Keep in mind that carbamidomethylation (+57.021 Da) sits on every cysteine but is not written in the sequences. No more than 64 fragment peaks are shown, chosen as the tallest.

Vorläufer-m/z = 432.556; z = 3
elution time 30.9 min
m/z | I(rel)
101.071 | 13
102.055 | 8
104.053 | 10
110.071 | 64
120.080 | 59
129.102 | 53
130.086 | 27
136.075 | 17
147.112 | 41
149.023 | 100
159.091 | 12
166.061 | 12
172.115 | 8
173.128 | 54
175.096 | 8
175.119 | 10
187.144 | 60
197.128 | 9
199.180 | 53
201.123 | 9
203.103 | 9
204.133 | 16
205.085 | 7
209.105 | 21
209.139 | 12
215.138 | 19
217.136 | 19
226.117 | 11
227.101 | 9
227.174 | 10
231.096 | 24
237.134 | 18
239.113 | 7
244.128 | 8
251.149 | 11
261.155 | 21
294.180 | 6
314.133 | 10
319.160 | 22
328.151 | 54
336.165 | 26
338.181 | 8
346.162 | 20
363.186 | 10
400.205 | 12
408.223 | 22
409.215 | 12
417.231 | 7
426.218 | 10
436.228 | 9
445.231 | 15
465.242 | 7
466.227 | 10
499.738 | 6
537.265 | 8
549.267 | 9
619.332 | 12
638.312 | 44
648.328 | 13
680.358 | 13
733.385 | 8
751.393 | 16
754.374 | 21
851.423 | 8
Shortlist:
* HAHVPPESFFK, probability 0.99
Modified residues: none | Chemical formula: C62H86N16O15 | Calculated monoisotopic mass: 1294.6459 Da | Bonds covered: 6 of 10 | Source protein: IgGFc-binding protein (FCGBP, Q9Y6R7) | Species: Homo sapiens | Observed mass: 1294.646 Da
Fragment assignments:
* 110.071 = immonium H
* 120.080 = immonium F
* 328.151 = b3-H2O
* 129.102 = y1-H2O
* 147.112 = y1
* 130.086 = y1-NH3
* 209.105 = b2
* 754.374 = y6
* 346.162 = b3
* 445.231 = b4
* 648.328 = parent²⁺
* 314.133 = internal PES
* 426.218 = y7²⁺
* 102.055 = immonium E
* 851.423 = y7
* 294.180 = y2

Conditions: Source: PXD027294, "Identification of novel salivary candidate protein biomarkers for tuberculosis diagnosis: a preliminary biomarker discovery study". The analysed material came from Homo sapiens. Salivary proteins methanol/chloroform precipitated, FASP trypsin digestion, C18 desalting; nanoLC C18 (60 min 6-40% acetonitrile gradient) on Q Exactive Orbitrap, top-10 data-dependent acquisition, positive mode. The sample: material: saliva. Proteins were digested with trypsin. The measurements used Q Exactive as the mass spectrometer and HCD for fragmentation.